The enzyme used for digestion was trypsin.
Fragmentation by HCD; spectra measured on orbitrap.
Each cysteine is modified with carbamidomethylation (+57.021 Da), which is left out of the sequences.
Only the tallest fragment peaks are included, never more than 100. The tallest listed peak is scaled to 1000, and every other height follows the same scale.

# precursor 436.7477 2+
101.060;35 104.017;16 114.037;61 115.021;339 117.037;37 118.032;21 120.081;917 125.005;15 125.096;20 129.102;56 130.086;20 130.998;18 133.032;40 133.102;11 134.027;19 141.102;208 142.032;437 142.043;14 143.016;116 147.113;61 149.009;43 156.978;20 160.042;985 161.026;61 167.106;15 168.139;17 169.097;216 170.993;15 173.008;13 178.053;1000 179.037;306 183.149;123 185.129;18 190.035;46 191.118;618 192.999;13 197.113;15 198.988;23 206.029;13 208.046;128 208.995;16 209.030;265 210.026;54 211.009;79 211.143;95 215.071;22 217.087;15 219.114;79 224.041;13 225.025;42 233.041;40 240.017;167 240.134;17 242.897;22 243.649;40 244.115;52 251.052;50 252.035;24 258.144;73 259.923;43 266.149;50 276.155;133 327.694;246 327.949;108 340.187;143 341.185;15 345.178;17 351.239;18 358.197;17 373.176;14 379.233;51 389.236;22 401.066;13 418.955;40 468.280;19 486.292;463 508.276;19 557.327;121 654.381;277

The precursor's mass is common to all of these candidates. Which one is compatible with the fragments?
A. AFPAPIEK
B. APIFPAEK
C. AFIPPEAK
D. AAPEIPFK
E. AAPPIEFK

A fits best. Totals of matched b and y ions: 9 for A, 3 for B, 4 for C, 2 for D and 2 for E.

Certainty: high, 99%
Fragment annotation: 120.081 (imm F); 129.102 (y1-H2O); 130.086 (y1-NH3); 147.113 (y1); 191.118 (a2); 219.114 (b2); 243.649 (y4^2+); 258.144 (y2-H2O); 266.149 (internal PAP); 276.155 (y2); 327.694 (y6^2+); 340.187 (internal PIE); 379.233 (internal PAPI); 389.236 (y3); 468.280 (y4-H2O); 486.292 (y4); 508.276 (internal PAPIE); 557.327 (y5); 654.381 (y6)